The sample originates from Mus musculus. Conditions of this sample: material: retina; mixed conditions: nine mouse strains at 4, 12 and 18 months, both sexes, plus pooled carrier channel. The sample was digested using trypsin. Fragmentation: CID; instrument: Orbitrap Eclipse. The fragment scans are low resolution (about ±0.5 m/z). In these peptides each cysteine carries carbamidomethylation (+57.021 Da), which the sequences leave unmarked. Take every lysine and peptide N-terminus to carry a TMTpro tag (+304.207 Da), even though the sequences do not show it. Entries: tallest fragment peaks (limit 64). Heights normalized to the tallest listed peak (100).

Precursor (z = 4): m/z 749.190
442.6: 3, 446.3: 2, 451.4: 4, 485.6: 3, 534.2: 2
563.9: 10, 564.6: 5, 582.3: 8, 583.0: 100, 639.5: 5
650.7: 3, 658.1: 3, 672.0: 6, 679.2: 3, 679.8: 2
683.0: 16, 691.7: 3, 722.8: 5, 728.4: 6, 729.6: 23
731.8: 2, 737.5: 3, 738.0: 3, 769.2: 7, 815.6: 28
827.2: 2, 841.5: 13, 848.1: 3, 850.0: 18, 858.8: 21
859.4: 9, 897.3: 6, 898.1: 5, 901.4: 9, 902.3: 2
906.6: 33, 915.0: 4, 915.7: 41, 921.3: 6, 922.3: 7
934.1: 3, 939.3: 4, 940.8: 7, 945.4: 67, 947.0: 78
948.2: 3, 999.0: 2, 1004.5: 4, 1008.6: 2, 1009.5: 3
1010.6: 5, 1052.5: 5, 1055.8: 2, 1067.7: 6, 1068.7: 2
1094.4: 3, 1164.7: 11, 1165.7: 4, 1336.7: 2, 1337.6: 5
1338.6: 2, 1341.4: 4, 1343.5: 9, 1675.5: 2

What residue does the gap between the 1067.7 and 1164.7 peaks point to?
Spacing 97.0 -> proline (P), residue mass 97.1.

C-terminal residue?
It is lysine (K).

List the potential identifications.
FKLESEDGDSIPPSKK (confidence 99%)

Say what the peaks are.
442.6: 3 [?], 446.3: 2 [?], 451.4: 4 [y1], 485.6: 3 [?], 534.2: 2 [?]
563.9: 10 [b4²⁺], 564.6: 5 [?], 582.3: 8 [?], 583.0: 100 [y5²⁺], 639.5: 5 [y6²⁺]
650.7: 3 [?], 658.1: 3 [?], 672.0: 6 [b6²⁺], 679.2: 3 [?], 679.8: 2 [?]
683.0: 16 [y7²⁺], 691.7: 3 [?], 722.8: 5 [?], 728.4: 6 [?], 729.6: 23 [b7²⁺]
731.8: 2 [?], 737.5: 3 [?], 738.0: 3 [?], 769.2: 7 [y9²⁺], 815.6: 28 [b9²⁺]
827.2: 2 [?], 841.5: 13 [?], 848.1: 3 [?], 850.0: 18 [b10-H2O²⁺], 858.8: 21 [b10²⁺]
859.4: 9 [?], 897.3: 6 [?], 898.1: 5 [?], 901.4: 9 [?], 902.3: 2 [?]
906.6: 33 [b11-H2O²⁺], 915.0: 4 [?], 915.7: 41 [b11²⁺], 921.3: 6 [?], 922.3: 7 [?]
934.1: 3 [?], 939.3: 4 [?], 940.8: 7 [?], 945.4: 67 [?], 947.0: 78 [?]
948.2: 3 [?], 999.0: 2 [y13²⁺], 1004.5: 4 [?], 1008.6: 2 [?], 1009.5: 3 [?]
1010.6: 5 [?], 1052.5: 5 [?], 1055.8: 2 [y14²⁺], 1067.7: 6 [y4], 1068.7: 2 [y4+i]
1094.4: 3 [?], 1164.7: 11 [y5], 1165.7: 4 [y5+i], 1336.7: 2 [?], 1337.6: 5 [?]
1338.6: 2 [?], 1341.4: 4 [?], 1343.5: 9 [?], 1675.5: 2 [?]

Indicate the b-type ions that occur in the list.
b4, b6, b7, b9, b10 and b11.

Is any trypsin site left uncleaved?
Uncut after K2 and K15; total 2.

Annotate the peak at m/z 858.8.
Peak m/z 858.8 -> b10²⁺: the first 10 residues (FKLESEDGDS), charge 2+.

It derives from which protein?
Phosducin (Pdc, Q9QW08), residues 32 to 47.